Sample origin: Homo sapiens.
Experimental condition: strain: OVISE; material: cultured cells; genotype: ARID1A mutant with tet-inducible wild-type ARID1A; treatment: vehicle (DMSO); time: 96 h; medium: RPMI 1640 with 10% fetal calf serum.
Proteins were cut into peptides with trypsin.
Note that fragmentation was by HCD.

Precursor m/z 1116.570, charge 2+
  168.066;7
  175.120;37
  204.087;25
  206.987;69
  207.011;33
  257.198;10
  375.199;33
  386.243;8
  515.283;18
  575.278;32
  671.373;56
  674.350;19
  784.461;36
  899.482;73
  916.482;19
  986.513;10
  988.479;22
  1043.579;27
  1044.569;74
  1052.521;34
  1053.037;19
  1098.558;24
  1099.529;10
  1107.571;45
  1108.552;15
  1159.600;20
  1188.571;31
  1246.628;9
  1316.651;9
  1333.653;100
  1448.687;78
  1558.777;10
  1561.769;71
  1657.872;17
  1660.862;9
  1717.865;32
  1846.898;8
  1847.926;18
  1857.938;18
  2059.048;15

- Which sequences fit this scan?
  KKEEGVIDSSDKEIVAEAER
Chance of being right: 0.99

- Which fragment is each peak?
  175.120 is y1 | 257.198 is b2 | 375.199 is y3 | 386.243 is b3 | 515.283 is b4 | 575.278 is y5 | 671.373 is b6 | 674.350 is y6 | 784.461 is b7 | 899.482 is b8 | 916.482 is y8 | 986.513 is b9 | 988.479 is y18++ | 1044.569 is y9 | 1052.521 is y19++ | 1107.571 is precursor-H2O++ | 1159.600 is y10 | 1188.571 is b11 | 1246.628 is y11 | 1316.651 is b12 | 1333.653 is y12 | 1448.687 is y13 | 1558.777 is b14 | 1561.769 is y14 | 1657.872 is b15 | 1660.862 is y15 | 1717.865 is y16 | 1846.898 is y17 | 1857.938 is b17

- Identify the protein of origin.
  Eukaryotic translation initiation factor 5 (EIF5, P55010), residues 250 to 269.